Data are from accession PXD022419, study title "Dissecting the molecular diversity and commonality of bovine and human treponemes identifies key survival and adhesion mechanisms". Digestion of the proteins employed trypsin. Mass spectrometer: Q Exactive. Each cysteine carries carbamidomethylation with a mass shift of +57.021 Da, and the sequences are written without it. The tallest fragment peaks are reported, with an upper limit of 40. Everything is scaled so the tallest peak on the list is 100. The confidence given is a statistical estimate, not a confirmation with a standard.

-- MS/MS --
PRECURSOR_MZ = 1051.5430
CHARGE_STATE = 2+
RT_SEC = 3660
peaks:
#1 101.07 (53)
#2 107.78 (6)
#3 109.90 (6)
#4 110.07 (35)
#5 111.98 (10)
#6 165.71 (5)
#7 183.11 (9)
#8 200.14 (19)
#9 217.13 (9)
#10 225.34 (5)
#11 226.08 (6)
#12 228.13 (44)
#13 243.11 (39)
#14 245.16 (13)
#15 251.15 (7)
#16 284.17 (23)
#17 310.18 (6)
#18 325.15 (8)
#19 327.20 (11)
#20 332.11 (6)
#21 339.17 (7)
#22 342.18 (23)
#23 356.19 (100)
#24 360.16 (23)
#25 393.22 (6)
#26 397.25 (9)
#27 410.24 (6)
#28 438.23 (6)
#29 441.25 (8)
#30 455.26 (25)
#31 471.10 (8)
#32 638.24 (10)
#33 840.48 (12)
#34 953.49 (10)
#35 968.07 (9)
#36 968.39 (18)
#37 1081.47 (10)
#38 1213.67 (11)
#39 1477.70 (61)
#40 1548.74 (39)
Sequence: LNQVVAPFDYDMAQLLHK (prob. 90%)
Formula: C96H148N24O27S; Calculated monoisotopic mass: 2101.0666 Da; Precursor error: +2.3 ppm; Cleavages seen: 8 of 17; Source protein: Coenzyme A disulfide reductase (TPE_2679, S6A585); Precursor neutral mass: 2101.071 Da; Residues whose order the peaks leave open: L1-N2, P7-D11, M12-L15, H17-K18
Peaks accounted for: 101.07 [imm Q], 110.07 [imm H], 200.14 [a_2], 228.13 [b_2], 243.11 [internal-NQ], 251.15 [internal-LH], 284.17 [y_2], 327.20 [internal-QVV], 339.17 [b_3-NH3], 342.18 [internal-NQV], 356.19 [b_3], 360.16 [internal-PFD], 397.25 [y_3], 438.23 [b_4-NH3], 441.25 [internal-NQVV], 455.26 [b_4], 638.24 [internal-PFDYD], 840.48 [y_7], 1477.70 [y_12], 1548.74 [y_13]